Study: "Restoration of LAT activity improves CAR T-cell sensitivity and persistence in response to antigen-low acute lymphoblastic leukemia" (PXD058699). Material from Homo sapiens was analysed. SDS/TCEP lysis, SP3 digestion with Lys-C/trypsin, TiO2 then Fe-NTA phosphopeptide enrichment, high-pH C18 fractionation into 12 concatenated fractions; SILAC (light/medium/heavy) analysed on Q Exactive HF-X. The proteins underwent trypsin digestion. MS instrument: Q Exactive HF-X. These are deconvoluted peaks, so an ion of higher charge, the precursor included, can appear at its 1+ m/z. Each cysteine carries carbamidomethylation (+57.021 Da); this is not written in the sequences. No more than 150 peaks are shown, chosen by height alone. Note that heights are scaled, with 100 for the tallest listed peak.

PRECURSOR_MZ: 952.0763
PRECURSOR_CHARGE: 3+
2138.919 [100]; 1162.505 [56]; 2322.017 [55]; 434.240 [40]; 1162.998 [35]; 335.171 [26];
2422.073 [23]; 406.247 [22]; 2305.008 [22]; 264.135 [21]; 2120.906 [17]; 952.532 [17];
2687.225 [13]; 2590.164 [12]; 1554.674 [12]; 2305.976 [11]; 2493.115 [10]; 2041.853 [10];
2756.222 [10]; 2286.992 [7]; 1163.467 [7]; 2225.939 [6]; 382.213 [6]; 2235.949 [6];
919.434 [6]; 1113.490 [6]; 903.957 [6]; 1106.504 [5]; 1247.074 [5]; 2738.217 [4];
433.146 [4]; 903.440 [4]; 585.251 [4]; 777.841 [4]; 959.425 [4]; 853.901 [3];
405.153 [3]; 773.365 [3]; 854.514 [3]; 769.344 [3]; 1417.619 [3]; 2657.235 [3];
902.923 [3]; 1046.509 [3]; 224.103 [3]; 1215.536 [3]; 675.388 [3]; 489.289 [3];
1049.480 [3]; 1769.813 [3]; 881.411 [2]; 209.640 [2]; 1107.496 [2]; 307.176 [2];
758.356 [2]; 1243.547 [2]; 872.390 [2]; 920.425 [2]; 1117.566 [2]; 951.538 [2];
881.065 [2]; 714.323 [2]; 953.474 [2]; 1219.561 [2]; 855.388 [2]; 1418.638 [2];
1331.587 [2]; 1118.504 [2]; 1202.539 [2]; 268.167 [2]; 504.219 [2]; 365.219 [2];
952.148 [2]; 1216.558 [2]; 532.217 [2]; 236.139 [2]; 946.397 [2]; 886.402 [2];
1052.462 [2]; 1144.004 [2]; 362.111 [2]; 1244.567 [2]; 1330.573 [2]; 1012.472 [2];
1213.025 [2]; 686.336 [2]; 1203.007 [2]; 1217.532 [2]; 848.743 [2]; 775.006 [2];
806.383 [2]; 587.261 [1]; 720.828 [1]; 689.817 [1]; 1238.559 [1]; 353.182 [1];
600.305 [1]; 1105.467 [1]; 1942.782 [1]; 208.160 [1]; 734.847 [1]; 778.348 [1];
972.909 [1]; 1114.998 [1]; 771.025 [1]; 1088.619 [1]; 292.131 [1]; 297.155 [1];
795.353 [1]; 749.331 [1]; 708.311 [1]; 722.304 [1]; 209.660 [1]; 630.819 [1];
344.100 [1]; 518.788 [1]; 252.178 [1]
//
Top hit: S[Phospho]PPAVPSPPSSTDHSSHFSNFNDNSR[Label:13C(6)] 0.99
PTMs: phosphorylation on S1 and a heavy SILAC label on R26; Theoretical neutral mass: 2853.2087 Da; Precursor error: -0.6 ppm; Cleavages seen: 19 of 25; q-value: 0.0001; From protein: Probable helicase with zinc finger domain (HELZ, P42694); Protein positions: 1614-1639; Species: Homo sapiens; Precursor neutral mass: 2853.207 Da; Order taken from the database: S10-D13, F21-D23, S25-R26
Fragment assignments: 2138.92 -> y19+, 434.24 -> b5-H3PO4+, 335.17 -> b4-H3PO4+, 2422.07 -> y22+, 2305.01 -> y21-H2O+, 264.14 -> b3-H3PO4+, 2120.91 -> y19-H2O+, 2687.23 -> y25+, 2590.16 -> y24+, 1554.67 -> y13+, 2305.98 -> y21-NH3+, 2493.12 -> y23+, 2041.85 -> y18+, 2225.94 -> y20+, 382.21 -> y3+, 919.43 -> precursor-H3PO4+++, 1113.49 -> y20++, 1106.50 -> y9+, 1247.07 -> y23++, 433.15 -> b4+, 585.25 -> internal PPSSTD, 777.84 -> y13++, 959.43 -> y8+, 405.15 -> a4+, 769.34 -> y13-NH3++, 1417.62 -> y12+, 758.36 -> y6+, 1243.55 -> y10+, 872.39 -> y7+, 1331.59 -> y11+ isotope, 1202.54 -> y22-H2O++, 268.17 -> y2+, 504.22 -> a5+, 365.22 -> internal PPAV, 532.22 -> b5+, 946.40 -> precursor-NH3+++, 362.11 -> b3+, 1330.57 -> y11+, 1203.01 -> y22-NH3++, 1238.56 -> y23-NH3++, 778.35 -> y13++ isotope, 972.91 -> y17++, 795.35 -> b8-H2O+, 344.10 -> b3-H2O+